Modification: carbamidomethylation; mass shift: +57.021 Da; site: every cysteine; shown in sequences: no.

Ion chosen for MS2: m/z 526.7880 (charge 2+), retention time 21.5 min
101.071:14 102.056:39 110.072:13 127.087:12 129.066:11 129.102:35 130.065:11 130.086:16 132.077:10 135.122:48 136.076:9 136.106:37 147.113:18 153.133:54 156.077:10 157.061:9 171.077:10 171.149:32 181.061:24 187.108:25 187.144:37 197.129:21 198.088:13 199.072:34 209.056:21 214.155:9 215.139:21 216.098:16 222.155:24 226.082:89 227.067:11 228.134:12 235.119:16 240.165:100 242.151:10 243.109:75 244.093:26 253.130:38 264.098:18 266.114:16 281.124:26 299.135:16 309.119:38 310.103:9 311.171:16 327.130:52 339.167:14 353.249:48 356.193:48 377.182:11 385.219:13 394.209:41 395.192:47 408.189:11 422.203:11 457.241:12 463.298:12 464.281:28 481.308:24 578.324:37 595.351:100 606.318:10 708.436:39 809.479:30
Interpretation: ENTLNQLSK[+6.0201] (99%)
Modifications: a heavy SILAC label on K9
Calculated monoisotopic mass: 1051.5605 Da
Mass error: +0.9 ppm
Matched intensity: 62%
Backbone bonds with an ion: 7 of 8
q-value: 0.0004
From protein: Ras GTPase-activating-like protein IQGAP2 (Iqgap2, Q3UQ44)
Location: 1267-1275
Organism: Mus musculus
Measured neutral mass: 1051.561 Da
Stretches of unproven order: E1-N2
Matched peaks: 101.071 (imm Q), 102.056 (a1), 135.122 (y1-H2O), 136.106 (y1-NH3), 153.133 (y1), 187.144 (internal TL-CO), 197.129 (internal TL-H2O), 214.155 (internal QL-CO), 215.139 (internal TL), 216.098 (a2), 222.155 (y2-H2O), 226.082 (b2-H2O), 227.067 (b2-NH3), 228.134 (internal LN), 240.165 (y2), 242.151 (internal QL), 243.109 (internal NQ), 244.093 (b2), 327.130 (b3-H2O), 353.249 (y3), 356.193 (internal LNQ), 457.241 (internal TLNQ), 463.298 (y4-H2O), 464.281 (y4-NH3), 481.308 (y4), 578.324 (y5-NH3), 595.351 (y5), 708.436 (y6), 809.479 (y7)

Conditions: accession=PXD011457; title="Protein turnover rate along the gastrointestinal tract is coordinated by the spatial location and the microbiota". Species of origin: Mus musculus. Recorded for this sample: treatment: germ-free. The proteins underwent trypsin digestion. The experiment used HCD for fragmentation.